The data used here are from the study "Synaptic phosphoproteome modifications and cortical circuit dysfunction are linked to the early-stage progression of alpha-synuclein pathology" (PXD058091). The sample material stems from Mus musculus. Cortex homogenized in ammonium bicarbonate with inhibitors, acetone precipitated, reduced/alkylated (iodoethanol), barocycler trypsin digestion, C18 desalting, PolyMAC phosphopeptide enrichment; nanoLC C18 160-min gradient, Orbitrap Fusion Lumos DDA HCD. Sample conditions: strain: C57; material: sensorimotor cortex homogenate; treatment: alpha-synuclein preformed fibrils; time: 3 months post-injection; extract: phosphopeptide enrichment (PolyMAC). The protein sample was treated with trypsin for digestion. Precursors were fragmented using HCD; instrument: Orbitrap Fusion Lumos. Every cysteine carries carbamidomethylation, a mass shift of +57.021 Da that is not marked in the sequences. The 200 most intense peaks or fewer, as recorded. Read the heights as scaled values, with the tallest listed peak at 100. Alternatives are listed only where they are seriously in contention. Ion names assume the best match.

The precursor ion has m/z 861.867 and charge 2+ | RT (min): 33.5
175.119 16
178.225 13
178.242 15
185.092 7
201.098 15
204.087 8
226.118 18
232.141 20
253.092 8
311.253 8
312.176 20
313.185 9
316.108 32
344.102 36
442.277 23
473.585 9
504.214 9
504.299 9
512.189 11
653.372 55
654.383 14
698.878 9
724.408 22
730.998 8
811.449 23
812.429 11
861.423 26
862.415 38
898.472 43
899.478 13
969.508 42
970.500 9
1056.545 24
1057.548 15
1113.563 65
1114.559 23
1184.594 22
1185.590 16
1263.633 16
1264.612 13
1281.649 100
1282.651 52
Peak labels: 175.119 y1, 226.118 int(PAG), 232.141 y2, 344.102 b3-98, 442.277 y4, 512.189 b5-98, 653.372 y6, 724.408 y7, 811.449 y8, 898.472 y9, 899.478 y9 M+1, 969.508 y10, 1056.545 y11, 1057.548 y11 M+1, 1113.563 y12, 1114.559 y12 M+1, 1184.594 y13, 1185.590 y13 M+1, 1263.633 y14-18, 1264.612 y14-17, 1281.649 y14, 1282.651 y14 M+1
Best match: NS(ph)CPAGSASSAPNPLGR (confidence 0.99)
Modifications: phosphorylation on S2 | Molecular formula: C65H108N23O28PS | Explained intensity: 71% | Bond coverage: 12 of 16 | Species: Mus musculus | Precursor neutral mass: 1721.719 Da | Residues the ladder does not order: N1-C3, P12-N13, P14-L15